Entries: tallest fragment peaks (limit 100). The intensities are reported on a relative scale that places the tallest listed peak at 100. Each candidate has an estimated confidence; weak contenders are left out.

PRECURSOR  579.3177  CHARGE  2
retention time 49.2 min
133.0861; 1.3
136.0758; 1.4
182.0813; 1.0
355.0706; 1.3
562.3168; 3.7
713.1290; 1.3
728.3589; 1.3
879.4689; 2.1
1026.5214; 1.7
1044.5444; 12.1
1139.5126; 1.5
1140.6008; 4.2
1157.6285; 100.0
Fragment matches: 728.36 b6, 1026.52 b9, 1157.63 prec
Match: RELAEEAARL
Confidence: toss-up

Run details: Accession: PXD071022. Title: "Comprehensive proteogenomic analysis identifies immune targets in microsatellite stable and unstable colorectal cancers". The sample was prepared from Homo sapiens. Proteolytic digestion was not part of the sample preparation. Instrument: Orbitrap Ascend.